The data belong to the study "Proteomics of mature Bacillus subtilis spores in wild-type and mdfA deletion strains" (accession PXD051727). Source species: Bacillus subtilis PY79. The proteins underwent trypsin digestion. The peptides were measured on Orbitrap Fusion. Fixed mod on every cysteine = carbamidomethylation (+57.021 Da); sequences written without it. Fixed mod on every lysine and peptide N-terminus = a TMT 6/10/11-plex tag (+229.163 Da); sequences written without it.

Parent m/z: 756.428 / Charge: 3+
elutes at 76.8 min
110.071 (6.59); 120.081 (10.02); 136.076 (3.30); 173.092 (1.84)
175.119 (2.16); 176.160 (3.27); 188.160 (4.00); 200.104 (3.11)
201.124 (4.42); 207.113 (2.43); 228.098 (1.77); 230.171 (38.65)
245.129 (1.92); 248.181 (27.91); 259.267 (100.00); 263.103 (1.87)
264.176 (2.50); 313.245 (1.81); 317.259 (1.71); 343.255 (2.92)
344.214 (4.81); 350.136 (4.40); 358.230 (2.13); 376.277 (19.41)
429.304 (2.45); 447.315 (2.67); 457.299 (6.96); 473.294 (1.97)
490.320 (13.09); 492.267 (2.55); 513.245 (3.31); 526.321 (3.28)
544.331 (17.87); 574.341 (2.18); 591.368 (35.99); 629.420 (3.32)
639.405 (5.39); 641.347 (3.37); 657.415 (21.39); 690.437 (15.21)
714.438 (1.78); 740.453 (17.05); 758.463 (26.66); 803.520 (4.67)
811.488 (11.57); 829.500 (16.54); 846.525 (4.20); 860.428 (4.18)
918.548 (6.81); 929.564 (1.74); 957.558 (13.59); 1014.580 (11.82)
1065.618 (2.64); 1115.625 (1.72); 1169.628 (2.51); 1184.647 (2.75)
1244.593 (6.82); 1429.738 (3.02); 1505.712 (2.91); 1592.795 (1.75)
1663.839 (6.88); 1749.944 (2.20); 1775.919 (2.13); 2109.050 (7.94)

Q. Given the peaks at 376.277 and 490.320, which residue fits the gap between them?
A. The gap amounts to 114.043; the matching residue is asparagine (N) at residue mass 114.043.

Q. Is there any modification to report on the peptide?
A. No.

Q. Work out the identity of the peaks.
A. [(376.277, "y1 +K"), (490.320, "y2 +N"), (591.368, "y3 +T"), (690.437, "y4 +V"), (803.520, "y5 +L"), (918.548, "y6 +D"), (1065.618, "y7 +F"), (344.214, "b1 +N"), (457.299, "b2 +I"), (544.331, "b3 +S"), (657.415, "b4 +I"), (758.463, "b5 +T"), (829.500, "b6 +A"), (957.558, "b7 +Q"), (1014.580, "b8 +G"), (1115.625, "b9 +T"), (473.294, "y2-NH3"), (574.341, "y3-NH3"), (526.321, "b3-H2O"), (639.405, "b4-H2O"), (740.453, "b5-H2O"), (811.488, "b6-H2O"), (1184.647, "b10-H2O"), (429.304, "a2"), (629.420, "a4"), (929.564, "a7"), (173.092, "int. TA"), (200.104, "int. AQ"), (201.124, "int. IS"), (263.103, "int. FD"), (350.136, "int. SFD"), (120.081, "imm F"), (230.171, "intact tag")]

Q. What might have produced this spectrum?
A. NISITAQGTSFDLVTNK (99%)

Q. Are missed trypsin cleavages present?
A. No site was missed.

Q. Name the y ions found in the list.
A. y1, y2, y3, y4, y5, y6 and y7.